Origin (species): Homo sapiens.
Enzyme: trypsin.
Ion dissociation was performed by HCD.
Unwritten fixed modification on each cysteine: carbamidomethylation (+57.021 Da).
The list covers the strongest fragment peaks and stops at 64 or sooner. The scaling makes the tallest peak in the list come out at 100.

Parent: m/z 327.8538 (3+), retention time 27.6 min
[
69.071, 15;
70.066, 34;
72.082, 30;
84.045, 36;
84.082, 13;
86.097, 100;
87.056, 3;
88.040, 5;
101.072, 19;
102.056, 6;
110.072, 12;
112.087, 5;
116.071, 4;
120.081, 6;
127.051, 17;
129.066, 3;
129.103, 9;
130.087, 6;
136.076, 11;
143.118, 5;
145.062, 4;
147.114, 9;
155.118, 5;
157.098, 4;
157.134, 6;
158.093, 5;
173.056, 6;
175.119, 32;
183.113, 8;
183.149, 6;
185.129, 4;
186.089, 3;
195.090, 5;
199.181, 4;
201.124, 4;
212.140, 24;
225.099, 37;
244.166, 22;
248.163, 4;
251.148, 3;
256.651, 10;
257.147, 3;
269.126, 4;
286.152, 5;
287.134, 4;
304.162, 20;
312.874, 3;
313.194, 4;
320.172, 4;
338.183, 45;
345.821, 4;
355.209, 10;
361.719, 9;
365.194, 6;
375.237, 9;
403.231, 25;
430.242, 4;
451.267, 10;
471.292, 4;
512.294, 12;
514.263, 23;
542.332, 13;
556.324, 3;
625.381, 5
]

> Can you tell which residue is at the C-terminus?
The residue is arginine (R).

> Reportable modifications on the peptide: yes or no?
No, none.

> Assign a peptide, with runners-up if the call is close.
SHLIQVER (confidence 0.99)

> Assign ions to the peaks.
immonium V 72.08, immonium E-H2O 84.05, immonium L/I 86.10, immonium Q 101.07, immonium E 102.06, immonium H 110.07, immonium R-NH3 112.09, y1-NH3 158.09, y1 175.12, b2 225.10, int HL 251.15, y2-H2O 286.15, y2-NH3 287.13, y2 304.16, b3-H2O 320.17, b3 338.18, y3 403.23, b4 451.27, y4-NH3 514.26

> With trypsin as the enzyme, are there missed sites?
Zero.

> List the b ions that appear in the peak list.
b2, b3 and b4.

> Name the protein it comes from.
Mitotic spindle assembly checkpoint protein MAD1 (MAD1L1, Q9Y6D9), residues 62 to 69.

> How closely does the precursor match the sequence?
The calculated m/z comes out at 327.8541, for an error of -0.8 ppm.